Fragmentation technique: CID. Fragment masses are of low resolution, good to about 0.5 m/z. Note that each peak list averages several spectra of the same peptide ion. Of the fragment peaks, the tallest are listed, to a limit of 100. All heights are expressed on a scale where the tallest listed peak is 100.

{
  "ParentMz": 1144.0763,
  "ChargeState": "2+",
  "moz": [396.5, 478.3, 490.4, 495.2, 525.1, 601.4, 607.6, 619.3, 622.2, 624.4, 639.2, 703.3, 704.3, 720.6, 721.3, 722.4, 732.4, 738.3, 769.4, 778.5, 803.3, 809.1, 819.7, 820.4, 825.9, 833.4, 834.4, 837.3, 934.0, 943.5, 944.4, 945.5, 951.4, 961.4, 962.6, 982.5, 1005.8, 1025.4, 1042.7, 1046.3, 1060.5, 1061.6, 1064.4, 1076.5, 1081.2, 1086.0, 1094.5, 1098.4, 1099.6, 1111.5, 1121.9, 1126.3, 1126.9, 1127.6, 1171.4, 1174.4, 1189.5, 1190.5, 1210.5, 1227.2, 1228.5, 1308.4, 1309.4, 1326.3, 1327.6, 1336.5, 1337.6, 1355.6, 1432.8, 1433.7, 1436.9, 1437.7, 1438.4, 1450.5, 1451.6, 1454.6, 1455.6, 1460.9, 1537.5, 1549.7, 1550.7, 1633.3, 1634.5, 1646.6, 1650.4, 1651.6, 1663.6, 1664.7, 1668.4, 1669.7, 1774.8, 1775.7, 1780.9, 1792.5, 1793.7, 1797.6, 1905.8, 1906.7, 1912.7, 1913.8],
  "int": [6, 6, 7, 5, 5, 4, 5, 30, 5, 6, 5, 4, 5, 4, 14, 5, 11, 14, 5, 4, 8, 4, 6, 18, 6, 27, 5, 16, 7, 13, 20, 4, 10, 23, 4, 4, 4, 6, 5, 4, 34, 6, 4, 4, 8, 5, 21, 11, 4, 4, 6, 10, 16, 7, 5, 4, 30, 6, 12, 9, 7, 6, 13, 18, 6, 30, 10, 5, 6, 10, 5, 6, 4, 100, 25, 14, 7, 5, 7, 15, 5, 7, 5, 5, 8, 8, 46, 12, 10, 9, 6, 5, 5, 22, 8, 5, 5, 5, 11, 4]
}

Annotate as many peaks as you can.
619.3 is y5; 732.4 is y6 +I; 833.4 is y7 +T; 961.4 is y8 +Q; 1060.5 is y9 +V; 1189.5 is y10 +E; 1336.5 is y11 +F; 1450.5 is y12 +N; 1549.7 is y13 +V; 1663.6 is y14 +N; 1792.5 is y15 +E; 1905.8 is y16 +L; 1094.5 is y19^2 +PAN; 495.2 is b5; 624.4 is b6 +E; 738.3 is b7 +N; 837.3 is b8 +V; 951.4 is b9 +N; 1098.4 is b10 +F; 1454.6 is b13 +EVQ; 1912.7 is b17; 943.5 is y8-18; 1171.4 is y10-18; 1433.7 is y12-17; 1774.8 is y15-18; 478.3 is b5-17; 721.3 is b7-17; 820.4 is b8-17; 1210.5 is b11-17; 1437.7 is b13-17; 1780.9 is b16-17; 944.4 is y8-17 or y16-18^2; 722.4 is b7-17 iso1; 834.4 is y7 iso1; 962.6 is y8 iso1; 1061.6 is y9 iso1; 1099.6 is b10 iso1; 1190.5 is y10 iso1; 1337.6 is y11 iso1; 1451.6 is y12 iso1; 1455.6 is b13 iso1; 1550.7 is y13 iso1; 1664.7 is y14 iso1; 1793.7 is y15 iso1; 1906.7 is y16 iso1; 1913.8 is b17 iso1

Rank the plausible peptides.
VPANLENVNFEVQTIEDDLK
Match confidence: near certain, 99%

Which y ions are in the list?
y5, y6, y7, y8, y9, y10, y11, y12, y13, y14, y15, y16 and y19.

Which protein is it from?
Complement component C6 (C6, Q811M5), residues 232 to 251.

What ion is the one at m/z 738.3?
The identity of the m/z 738.3 peak is b7: the first 7 residues (VPANLEN), charge 1+.

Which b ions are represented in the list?
b5, b6, b7, b8, b9, b10, b13 and b17.